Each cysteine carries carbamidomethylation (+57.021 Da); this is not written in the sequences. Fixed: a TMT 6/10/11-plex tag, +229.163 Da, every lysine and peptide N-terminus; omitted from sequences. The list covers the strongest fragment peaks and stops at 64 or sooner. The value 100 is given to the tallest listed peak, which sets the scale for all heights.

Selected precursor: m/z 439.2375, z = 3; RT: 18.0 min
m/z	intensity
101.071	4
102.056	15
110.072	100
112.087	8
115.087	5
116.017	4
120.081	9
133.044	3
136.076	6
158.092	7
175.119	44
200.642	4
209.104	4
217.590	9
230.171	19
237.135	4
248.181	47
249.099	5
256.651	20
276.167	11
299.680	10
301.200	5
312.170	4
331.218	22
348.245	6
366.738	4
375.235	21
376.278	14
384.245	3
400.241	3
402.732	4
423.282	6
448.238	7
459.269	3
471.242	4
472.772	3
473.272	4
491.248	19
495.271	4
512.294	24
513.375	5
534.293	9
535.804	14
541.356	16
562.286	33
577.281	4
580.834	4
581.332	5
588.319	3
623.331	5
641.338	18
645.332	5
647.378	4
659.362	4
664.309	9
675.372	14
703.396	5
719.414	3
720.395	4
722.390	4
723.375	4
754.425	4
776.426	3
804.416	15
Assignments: 102.056 is imm E, 110.072 is imm H, 112.087 is imm R-NH3, 133.044 is imm C(cam), 158.092 is y1-NH3, 175.119 is y1, 230.171 is whole tag, 237.135 is internal-HV, 256.651 is y4++, 276.167 is y2, 312.170 is y5-H2O++, 331.218 is b1, 375.235 is y3, 471.242 is b6++, 491.248 is b2, 495.271 is y4-NH3, 512.294 is y4, 534.293 is a3, 562.286 is b3, 623.331 is y5-H2O, 641.338 is y5, 647.378 is a4, 675.372 is b4, 754.425 is y6, 804.416 is b5
Best match: TCALEHVTR (confidence 99%)
Modified residues: only the fixed ones | Formula: C52[13C]4H95N16[15N]O17S | Calculated mass: 1314.6917 Da | Mass error: -0.8 ppm | Matched intensity: 62% | Bonds covered: 8 of 8 | Precursor neutral mass: 1314.691 Da

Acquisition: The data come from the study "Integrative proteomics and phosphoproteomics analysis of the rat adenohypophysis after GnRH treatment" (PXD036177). The origin of the sample is Rattus norvegicus. Recorded for this sample: material: adenohypophysis; multiplexed conditions: negative control and GnRH (gonadorelin) treated. Digestion of the proteins employed trypsin. Measured on Q Exactive HF (HCD).